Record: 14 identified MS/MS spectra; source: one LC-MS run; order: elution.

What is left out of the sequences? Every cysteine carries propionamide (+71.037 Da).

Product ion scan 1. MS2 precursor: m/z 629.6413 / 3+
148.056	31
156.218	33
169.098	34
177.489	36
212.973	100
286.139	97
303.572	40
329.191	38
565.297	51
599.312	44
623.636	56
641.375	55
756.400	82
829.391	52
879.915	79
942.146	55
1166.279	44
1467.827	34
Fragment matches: 329.191 -> y3, 641.375 -> y6, 756.400 -> y7, 599.312 -> y11²⁺, 829.391 -> y15²⁺, 879.915 -> y16²⁺, 623.636 -> parent-H2O³⁺
What it could be:
1. KTSEDEPSEKDALQPGR: 0.90
Chemical formula: C77H127N23O32
Measured neutral mass: 1885.902 Da

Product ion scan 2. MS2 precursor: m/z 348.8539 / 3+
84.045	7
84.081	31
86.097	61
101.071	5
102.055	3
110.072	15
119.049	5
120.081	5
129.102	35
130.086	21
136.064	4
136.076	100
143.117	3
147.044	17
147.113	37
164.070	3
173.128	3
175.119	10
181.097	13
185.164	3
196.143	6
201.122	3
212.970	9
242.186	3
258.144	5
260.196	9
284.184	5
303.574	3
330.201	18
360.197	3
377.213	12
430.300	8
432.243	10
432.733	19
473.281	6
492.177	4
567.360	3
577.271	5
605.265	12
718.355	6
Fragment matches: 147.113 -> y1, 260.196 -> y2, 430.300 -> y4, 567.360 -> y5, 284.184 -> y5²⁺, 377.213 -> y7²⁺, 129.102 -> y1-H2O, 130.086 -> y1-NH3, 242.186 -> y2-H2O, 432.243 -> y8-H2O²⁺, 432.733 -> y8-NH3²⁺, 84.045 -> imm E-H2O, 84.081 -> imm K-NH3, 86.097 -> imm L/I, 101.071 -> imm Q, 102.055 -> imm E, 110.072 -> imm H, 136.076 -> imm Y
What it could be:
1. YQGEHGLLK: 0.99
Chemical formula: C47H73N13O14
Measured neutral mass: 1043.540 Da

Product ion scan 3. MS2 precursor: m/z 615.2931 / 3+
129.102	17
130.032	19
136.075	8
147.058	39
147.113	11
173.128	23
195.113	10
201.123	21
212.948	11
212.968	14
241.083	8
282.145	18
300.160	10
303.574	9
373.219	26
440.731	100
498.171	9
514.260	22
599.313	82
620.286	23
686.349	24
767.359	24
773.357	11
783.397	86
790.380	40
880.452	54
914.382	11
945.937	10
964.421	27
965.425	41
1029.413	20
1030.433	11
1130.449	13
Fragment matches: 373.219 -> y3, 599.313 -> y5, 300.160 -> y5²⁺, 686.349 -> y6, 783.397 -> y7, 880.452 -> y8, 440.731 -> y8²⁺, 790.380 -> b6, 964.421 -> b7, 773.357 -> b6-NH3, 195.113 -> internal PP, 282.145 -> internal PPS
What it could be:
1. KFQEQECPPSPEPTR: 0.90
Chemical formula: C79H122N22O27S
Measured neutral mass: 1842.857 Da

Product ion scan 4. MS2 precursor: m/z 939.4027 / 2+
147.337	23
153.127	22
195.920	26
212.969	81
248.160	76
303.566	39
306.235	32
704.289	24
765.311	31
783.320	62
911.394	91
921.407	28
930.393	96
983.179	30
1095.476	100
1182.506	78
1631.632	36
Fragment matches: 248.160 -> y2, 911.394 -> y8, 1095.476 -> y10, 1182.506 -> y11, 783.320 -> b7, 765.311 -> b7-H2O, 930.393 -> parent-H2O²⁺
What it could be:
1. EDLNSHSPSPGGCYDTK: 0.90
Chemical formula: C77H116N22O31S
Measured neutral mass: 1876.791 Da

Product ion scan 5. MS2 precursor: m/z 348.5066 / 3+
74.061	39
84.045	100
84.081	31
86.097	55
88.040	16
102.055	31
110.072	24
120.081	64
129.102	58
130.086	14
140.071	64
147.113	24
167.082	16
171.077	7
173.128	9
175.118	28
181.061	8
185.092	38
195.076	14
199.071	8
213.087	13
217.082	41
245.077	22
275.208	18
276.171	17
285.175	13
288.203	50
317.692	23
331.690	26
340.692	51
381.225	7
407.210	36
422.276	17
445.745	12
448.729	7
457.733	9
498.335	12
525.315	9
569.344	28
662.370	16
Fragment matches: 147.113 -> y1, 74.061 -> y1²⁺, 275.208 -> y2, 422.276 -> y3, 569.344 -> y4, 285.175 -> y4²⁺, 407.210 -> y6²⁺, 457.733 -> y7²⁺, 129.102 -> y1-H2O, 130.086 -> y1-NH3, 340.692 -> y5-H2O²⁺, 448.729 -> y7-H2O²⁺, 213.087 -> b2-H2O, 102.055 -> a1, 84.045 -> imm E-H2O, 84.081 -> imm K-NH3, 88.040 -> imm D, 120.081 -> imm F
What it could be:
1. ETDEFFKK: 0.99
Chemical formula: C48H70N10O16
Measured neutral mass: 1042.498 Da

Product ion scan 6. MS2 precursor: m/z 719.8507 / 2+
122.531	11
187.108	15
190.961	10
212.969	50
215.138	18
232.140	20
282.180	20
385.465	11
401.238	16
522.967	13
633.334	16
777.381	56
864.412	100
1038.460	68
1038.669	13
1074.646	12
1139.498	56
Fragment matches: 232.140 -> y2, 633.334 -> y6, 777.381 -> y8, 864.412 -> y9, 1038.460 -> y10, 1139.498 -> y11, 187.108 -> b2, 401.238 -> b4, 282.180 -> b3-H2O, 215.138 -> internal IT
What it could be:
1. VSITCSGSSSNIGR: 0.99
Chemical formula: C56H99N19O23S
Measured neutral mass: 1437.687 Da

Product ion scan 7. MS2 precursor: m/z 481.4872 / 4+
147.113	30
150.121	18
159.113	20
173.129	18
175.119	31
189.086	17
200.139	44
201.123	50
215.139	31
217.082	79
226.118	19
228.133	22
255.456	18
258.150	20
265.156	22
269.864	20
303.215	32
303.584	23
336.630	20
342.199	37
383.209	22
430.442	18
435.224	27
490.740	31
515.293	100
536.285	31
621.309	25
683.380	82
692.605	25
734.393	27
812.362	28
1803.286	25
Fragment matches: 147.113 -> y1, 303.215 -> y2, 515.293 -> y4, 258.150 -> y4²⁺, 683.380 -> y6, 342.199 -> y6²⁺, 435.224 -> y8²⁺, 536.285 -> b5, 812.362 -> b7, 490.740 -> y9-H2O²⁺
What it could be:
1. VAHDLM[+15.9949]EIEGEPAPDRK: 0.90
Chemical formula: C81H131N23O29S
Measured neutral mass: 1921.920 Da

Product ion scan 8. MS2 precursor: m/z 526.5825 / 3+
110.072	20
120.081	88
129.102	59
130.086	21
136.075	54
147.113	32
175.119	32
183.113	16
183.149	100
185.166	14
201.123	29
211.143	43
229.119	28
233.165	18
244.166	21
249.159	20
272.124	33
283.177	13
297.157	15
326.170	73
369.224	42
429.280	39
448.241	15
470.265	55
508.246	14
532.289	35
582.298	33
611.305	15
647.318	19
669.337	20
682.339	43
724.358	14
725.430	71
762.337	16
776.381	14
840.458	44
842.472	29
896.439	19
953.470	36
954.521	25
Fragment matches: 175.119 -> y1, 369.224 -> y3, 532.289 -> y4, 647.318 -> y5, 762.337 -> y6, 582.298 -> b6, 669.337 -> b7, 326.170 -> b7-H2O²⁺, 120.081 -> imm F, 136.075 -> imm Y
What it could be:
1. ARPAADSFDDYPPR: 0.99
Chemical formula: C69H100N20O23
Measured neutral mass: 1576.726 Da

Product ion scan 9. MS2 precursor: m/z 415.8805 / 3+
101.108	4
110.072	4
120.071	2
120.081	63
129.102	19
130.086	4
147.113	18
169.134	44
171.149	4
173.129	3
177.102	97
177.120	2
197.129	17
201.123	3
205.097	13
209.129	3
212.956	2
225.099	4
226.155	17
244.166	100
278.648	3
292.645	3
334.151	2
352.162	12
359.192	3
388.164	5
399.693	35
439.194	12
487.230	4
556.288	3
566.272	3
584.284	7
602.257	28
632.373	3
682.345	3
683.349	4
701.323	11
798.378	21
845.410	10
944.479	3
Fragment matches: 147.113 -> y1, 244.166 -> y2, 359.192 -> y3, 682.345 -> y6, 845.410 -> y7, 944.479 -> y8, 205.097 -> b2, 129.102 -> y1-H2O, 130.086 -> y1-NH3, 226.155 -> y2-H2O, 177.102 -> a2, 169.134 -> internal PV-CO, 197.129 -> internal PV, 225.099 -> internal SH, 352.162 -> internal HVD, 388.164 -> internal YSH, 439.194 -> internal SHVD, 487.230 -> internal VYSH, 584.284 -> internal PVYSH, 683.349 -> internal PVYSHV, 101.108 -> imm K, 110.072 -> imm H, 120.081 -> imm F
What it could be:
1. GFPVYSHVDPK: 0.99
Chemical formula: C59H84N14O16
Measured neutral mass: 1244.620 Da

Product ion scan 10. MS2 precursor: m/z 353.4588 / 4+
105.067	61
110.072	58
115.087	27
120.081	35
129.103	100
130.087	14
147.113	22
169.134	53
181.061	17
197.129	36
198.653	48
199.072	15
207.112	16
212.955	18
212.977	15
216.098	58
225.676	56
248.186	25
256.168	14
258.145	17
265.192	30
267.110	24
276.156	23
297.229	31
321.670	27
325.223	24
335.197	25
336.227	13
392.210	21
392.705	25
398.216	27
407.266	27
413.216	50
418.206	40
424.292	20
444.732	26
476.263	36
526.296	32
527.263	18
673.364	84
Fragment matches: 147.113 -> y1, 276.156 -> y2, 413.216 -> y3, 207.112 -> y3²⁺, 526.296 -> y4, 673.364 -> y5, 444.732 -> y7²⁺, 325.223 -> b3, 424.292 -> b4, 129.103 -> y1-H2O, 130.087 -> y1-NH3, 258.145 -> y2-H2O, 392.210 -> y6-H2O²⁺, 392.705 -> y6-NH3²⁺, 407.266 -> b4-NH3, 297.229 -> a3, 169.134 -> internal PV-CO, 197.129 -> internal PV, 216.098 -> internal SQ, 267.110 -> internal HE, 398.216 -> internal FLH, 527.263 -> internal FLHE, 110.072 -> imm H, 120.081 -> imm F
What it could be:
1. VKPVVSQFLHEK: 0.99
Chemical formula: C66H107N17O17
Measured neutral mass: 1409.806 Da

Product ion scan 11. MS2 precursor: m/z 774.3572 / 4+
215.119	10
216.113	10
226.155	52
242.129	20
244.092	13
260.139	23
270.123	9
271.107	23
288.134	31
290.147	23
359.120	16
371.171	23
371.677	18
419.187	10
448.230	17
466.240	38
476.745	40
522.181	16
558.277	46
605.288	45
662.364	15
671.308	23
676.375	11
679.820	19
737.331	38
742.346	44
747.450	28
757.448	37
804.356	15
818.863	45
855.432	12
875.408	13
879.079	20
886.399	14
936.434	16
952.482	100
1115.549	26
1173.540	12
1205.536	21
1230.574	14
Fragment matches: 290.147 -> y2, 419.187 -> y3, 605.288 -> y5, 742.346 -> y6, 371.677 -> y6²⁺, 855.432 -> y7, 952.482 -> y8, 476.745 -> y8²⁺, 1115.549 -> y9, 558.277 -> y9²⁺, 1230.574 -> y10, 679.820 -> y11²⁺, 737.331 -> y12²⁺, 818.863 -> y13²⁺, 875.408 -> y14²⁺, 1205.536 -> y20²⁺, 936.434 -> y24³⁺, 288.134 -> b2, 671.308 -> y11-NH3²⁺, 270.123 -> b2-H2O, 371.171 -> b3-H2O, 260.139 -> a2, 226.155 -> internal PK, 244.092 -> internal DQ, 359.120 -> internal DQD, 522.181 -> internal YDQD
What it could be:
1. WTTAPKPTM[+15.9949]ADELYDQDYPIHSVEDR: 0.99
Chemical formula: C136H200N34O47S
Measured neutral mass: 3093.400 Da

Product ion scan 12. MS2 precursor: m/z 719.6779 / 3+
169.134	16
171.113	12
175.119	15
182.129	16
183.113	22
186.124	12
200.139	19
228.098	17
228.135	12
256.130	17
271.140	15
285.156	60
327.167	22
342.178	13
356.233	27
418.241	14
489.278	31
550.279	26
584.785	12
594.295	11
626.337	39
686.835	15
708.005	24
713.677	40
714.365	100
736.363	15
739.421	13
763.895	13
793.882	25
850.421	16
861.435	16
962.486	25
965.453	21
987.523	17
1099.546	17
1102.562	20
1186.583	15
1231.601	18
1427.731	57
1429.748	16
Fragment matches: 175.119 -> y1, 418.241 -> y4, 861.435 -> y8, 962.486 -> y9, 1099.546 -> y10, 550.279 -> y10²⁺, 1186.583 -> y11, 686.835 -> y12²⁺, 736.363 -> y13²⁺, 793.882 -> y14²⁺, 850.421 -> y15²⁺, 965.453 -> y17²⁺, 228.135 -> b2, 584.785 -> y11-H2O²⁺, 200.139 -> a2, 713.677 -> parent-H2O³⁺
What it could be:
1. QVDDLDVWSHTNDTIGSVR: 0.99
Chemical formula: C91H141N27O34
Measured neutral mass: 2156.012 Da

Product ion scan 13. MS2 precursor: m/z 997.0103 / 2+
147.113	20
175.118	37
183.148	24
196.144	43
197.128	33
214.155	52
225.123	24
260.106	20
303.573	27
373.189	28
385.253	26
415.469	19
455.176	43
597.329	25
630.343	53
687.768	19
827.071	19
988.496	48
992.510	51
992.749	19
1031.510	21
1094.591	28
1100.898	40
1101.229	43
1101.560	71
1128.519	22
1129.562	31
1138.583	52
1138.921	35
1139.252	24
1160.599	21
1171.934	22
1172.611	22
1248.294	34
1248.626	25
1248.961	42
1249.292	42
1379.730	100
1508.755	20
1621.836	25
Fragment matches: 175.118 -> y1, 385.253 -> y3, 597.329 -> y5, 1094.591 -> y9, 1379.730 -> y12, 1508.755 -> y13, 1621.836 -> y14, 988.496 -> parent-NH3²⁺
What it could be:
1. [-17.0265]-QM[+15.9949]IIEPTSPCLLPDPLR: 0.90
Chemical formula: C88H145N21O27S2
Measured neutral mass: 1992.006 Da

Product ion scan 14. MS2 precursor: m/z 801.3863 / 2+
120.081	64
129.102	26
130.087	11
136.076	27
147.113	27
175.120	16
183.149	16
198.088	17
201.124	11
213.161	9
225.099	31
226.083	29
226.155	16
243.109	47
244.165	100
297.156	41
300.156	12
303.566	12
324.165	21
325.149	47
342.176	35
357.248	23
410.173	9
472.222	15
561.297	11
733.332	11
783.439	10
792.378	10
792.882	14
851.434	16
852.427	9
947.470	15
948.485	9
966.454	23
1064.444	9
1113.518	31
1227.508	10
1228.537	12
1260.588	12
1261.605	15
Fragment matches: 147.113 -> y1, 244.165 -> y2, 357.248 -> y3, 851.434 -> y7, 966.454 -> y8, 1113.518 -> y9, 1260.588 -> y10, 243.109 -> b2, 342.176 -> b3, 129.102 -> y1-H2O, 130.087 -> y1-NH3, 226.155 -> y2-H2O, 225.099 -> b2-H2O, 226.083 -> b2-NH3, 324.165 -> b3-H2O, 325.149 -> b3-NH3, 472.222 -> b4-NH3, 733.332 -> b6-H2O, 1064.444 -> b9-H2O, 1227.508 -> b10-H2O, 792.378 -> parent-H2O²⁺, 792.882 -> parent-NH3²⁺, 410.173 -> internal FFD, 120.081 -> imm F, 136.076 -> imm Y
What it could be:
1. QNVFFDMEAYLPK: 0.99
Chemical formula: C75H108N16O21S
Measured neutral mass: 1600.758 Da

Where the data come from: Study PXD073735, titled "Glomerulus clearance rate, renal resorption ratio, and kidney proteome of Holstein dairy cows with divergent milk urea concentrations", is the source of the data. This one is from Bos taurus. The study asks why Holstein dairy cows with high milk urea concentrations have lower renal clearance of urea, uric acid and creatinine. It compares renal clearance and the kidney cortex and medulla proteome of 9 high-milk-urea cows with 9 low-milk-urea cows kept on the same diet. Recorded for this sample: strain: German Holstein; material: kidney cortex and medulla; medium: total mixed ration, 15% crude protein. The sample was digested using trypsin. The measurements were made on Q Exactive HF.